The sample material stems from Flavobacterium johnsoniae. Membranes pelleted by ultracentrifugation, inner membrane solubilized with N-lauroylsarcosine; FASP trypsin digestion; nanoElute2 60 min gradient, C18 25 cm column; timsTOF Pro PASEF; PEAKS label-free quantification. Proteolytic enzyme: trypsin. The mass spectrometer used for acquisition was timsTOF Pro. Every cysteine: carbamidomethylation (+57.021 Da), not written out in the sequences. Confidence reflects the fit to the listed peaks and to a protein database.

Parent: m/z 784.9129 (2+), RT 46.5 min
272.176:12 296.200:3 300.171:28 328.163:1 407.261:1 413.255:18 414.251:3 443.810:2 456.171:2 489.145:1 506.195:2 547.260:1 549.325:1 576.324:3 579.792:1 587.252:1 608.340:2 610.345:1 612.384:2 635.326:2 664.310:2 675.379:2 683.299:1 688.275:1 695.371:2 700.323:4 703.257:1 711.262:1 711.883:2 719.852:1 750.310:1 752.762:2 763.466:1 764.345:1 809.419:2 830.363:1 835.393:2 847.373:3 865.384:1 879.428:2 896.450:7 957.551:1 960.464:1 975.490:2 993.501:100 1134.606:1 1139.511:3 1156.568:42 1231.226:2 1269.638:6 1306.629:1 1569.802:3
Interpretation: LWIYPSNSSNIFK (prob. 99%)
Molecular formula: C75H109N17O20
Calculated monoisotopic mass: 1567.8035 Da
Matched intensity: 79%
Neutral mass: 1567.811 Da
Order not shown by the fragments: L1-W2, S9-N10, I11-K13
Ion assignments: 272.18 a2+, 300.17 b2+, 407.26 y3+, 413.26 b3+, 576.32 b4+, 608.34 y5+, 635.33 y11++, 695.37 y6+, 719.85 y12-NH3++, 809.42 y7+, 879.43 y8-NH3+, 896.45 y8+, 975.49 y9-H2O+, 993.50 y9+, 1156.57 y10+, 1269.64 y11+